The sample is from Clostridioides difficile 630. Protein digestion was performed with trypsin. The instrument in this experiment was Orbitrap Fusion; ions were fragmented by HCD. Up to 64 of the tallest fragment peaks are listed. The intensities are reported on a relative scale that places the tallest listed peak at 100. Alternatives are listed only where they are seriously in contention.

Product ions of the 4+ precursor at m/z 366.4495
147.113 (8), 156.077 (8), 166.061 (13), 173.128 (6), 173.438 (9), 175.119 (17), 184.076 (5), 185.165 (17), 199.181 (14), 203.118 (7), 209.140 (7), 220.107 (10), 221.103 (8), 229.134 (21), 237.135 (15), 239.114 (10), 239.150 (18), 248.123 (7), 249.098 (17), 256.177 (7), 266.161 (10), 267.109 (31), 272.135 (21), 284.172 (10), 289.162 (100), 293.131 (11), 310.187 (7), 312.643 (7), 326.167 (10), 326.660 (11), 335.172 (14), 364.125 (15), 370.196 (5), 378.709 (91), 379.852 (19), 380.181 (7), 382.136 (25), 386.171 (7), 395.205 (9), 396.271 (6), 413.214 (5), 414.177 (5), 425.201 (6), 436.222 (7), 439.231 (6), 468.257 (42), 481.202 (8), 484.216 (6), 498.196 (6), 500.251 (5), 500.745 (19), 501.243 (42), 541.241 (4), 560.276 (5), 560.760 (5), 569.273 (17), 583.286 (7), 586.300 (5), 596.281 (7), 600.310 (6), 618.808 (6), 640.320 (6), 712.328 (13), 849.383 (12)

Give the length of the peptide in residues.
It has 12 residues.

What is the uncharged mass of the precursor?
(m/z − 1.00728) × 4 = 1461.769 Da.

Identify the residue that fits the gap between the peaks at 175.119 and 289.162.
Taking the difference yields 114.043, in agreement with asparagine (N), residue mass 114.043.

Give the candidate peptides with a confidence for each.
LIVHEN[Deamidated]VRPDNR
Est. probability: 0.99

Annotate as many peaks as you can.
175.119: y1 +R, 289.162: y2 +N, 501.243: y4 +PD, 378.709: y6++ +VR, 436.222: y7++ +N[Deamidated], 500.745: y8++ +E, 569.273: y9++ +H, 379.852: y9+++, 618.808: y10++ +V, 272.135: y2-NH3, 484.216: y4-NH3, 640.320: y5-NH3, 370.196: y6-NH3++, 560.760: y9-NH3++, 199.181: a2, 209.140: VH-CO internal, 237.135: VH internal, 239.114: HE-CO internal, 249.098: HE-H2O internal, 256.177: VR internal, 267.109: HE internal, 364.125: HEN[Deamidated]-H2O internal, 382.136: HEN[Deamidated] internal, 468.257: N[Deamidated]VRP internal, 481.202: VHEN[Deamidated] internal

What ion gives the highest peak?
Identity of m/z 289.162: y2 - the last 2 residues (NR), charge 1+.